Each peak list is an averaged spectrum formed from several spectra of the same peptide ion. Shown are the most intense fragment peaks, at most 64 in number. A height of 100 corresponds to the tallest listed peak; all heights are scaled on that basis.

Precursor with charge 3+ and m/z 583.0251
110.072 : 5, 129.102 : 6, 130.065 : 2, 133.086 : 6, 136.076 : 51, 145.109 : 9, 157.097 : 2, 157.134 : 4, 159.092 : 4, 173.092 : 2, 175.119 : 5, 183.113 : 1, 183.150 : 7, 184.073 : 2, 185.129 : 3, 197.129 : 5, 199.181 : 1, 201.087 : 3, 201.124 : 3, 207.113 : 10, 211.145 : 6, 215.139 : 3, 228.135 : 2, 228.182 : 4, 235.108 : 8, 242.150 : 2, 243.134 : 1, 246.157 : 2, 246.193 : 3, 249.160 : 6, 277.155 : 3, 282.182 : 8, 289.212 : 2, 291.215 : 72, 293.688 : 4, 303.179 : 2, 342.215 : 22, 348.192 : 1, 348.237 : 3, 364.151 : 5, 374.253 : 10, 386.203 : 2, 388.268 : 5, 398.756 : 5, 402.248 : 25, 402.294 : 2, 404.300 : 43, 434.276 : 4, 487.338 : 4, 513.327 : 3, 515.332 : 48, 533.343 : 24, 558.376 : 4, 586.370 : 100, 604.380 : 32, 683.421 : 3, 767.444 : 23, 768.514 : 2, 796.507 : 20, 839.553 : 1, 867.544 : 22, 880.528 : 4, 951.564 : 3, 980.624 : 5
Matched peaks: 586.370: b5 | 291.215: y1 | 136.076: immonium Y | 515.332: b4 | 404.300: y2 | 604.380: y4 | 402.248: b3 | 533.343: y3 | 767.444: y5 | 867.544: b8 | 796.507: b7 | 207.113: internal YA-CO | 374.253: a3 | 145.109: tag ion | 235.108: internal YA | 282.182: internal LAP | 183.150: internal PL-CO | 249.160: internal IY-CO | 211.145: internal PL | 129.102: internal GV-CO | 980.624: b9 | 364.151: internal YAE | 293.688: y4-H2O^2 | 558.376: a5 | 157.134: internal LA-CO | 487.338: a4 | 880.528: y6 | 683.421: b6 | 201.087: internal AE | 951.564: y7 | 277.155: internal IY | 215.139: internal EI-CO | 185.129: internal LA | 157.097: internal GV | 303.179: b2 | 768.514: a7 | 246.157: b1 | 173.092: internal AE-CO | 348.192: internal AIY | 243.134: internal EI | 839.553: a8
Top candidate: [iTRAQ4plex]-TGVLAPLAIYAEIK[iTRAQ4plex] (confident)
Mods: an iTRAQ 4-plex tag on the N-terminus and an iTRAQ 4-plex tag on K14; Chemical formula: C77[13C]6H139N17[15N]2O21; Explained intensity: 86%

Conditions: Species: Plasmodium falciparum. MS2 fragmentation method: HCD.